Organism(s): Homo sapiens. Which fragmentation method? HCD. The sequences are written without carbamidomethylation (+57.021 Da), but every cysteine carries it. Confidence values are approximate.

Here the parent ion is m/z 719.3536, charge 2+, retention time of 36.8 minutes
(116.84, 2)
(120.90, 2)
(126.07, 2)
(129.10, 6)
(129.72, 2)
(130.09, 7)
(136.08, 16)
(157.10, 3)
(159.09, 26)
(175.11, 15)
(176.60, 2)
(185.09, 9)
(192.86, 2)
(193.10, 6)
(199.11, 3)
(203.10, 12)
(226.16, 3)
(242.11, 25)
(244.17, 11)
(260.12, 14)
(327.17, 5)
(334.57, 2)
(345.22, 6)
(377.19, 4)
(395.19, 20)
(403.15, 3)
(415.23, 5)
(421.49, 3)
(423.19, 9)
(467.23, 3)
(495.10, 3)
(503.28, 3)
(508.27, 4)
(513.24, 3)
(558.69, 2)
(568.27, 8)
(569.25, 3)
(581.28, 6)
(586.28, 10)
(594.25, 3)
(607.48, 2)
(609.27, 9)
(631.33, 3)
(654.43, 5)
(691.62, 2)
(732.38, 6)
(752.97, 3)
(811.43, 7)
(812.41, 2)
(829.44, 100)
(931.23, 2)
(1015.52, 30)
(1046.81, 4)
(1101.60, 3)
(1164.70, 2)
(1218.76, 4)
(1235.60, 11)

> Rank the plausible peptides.
TTGYWPTQSATPK
Confidence: secure
Other contenders: -

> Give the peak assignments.
244.17 y2 | 345.22 y3 | 503.28 y5 | 631.33 y6 | 732.38 y7 | 829.44 y8 | 415.23 y8++ | 1015.52 y9 | 508.27 y9++ | 1235.60 y11 | 203.10 b2 | 260.12 b3 | 423.19 b4 | 609.27 b5 | 129.10 y1-H2O | 130.09 y1-NH3 | 226.16 y2-H2O | 811.43 y8-H2O | 812.41 y8-NH3 | 581.28 y10-NH3++ | 185.09 b2-H2O | 242.11 b3-H2O | 175.11 a2 | 395.19 a4 | 199.11 int(PT) | 327.17 int(PTQ) | 586.28 int(PTQSAT) | 136.08 Y immonium | 159.09 W immonium

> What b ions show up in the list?
b2, b3, b4 and b5.

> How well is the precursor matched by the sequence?
Calculated m/z: 719.3541; error: -0.7 ppm.

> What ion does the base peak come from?
At m/z 829.44 the ion is y8, which denotes the last 8 residues (PTQSATPK), charge 1+.

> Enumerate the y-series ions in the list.
y2, y3, y5, y6, y7, y8, y9 and y11.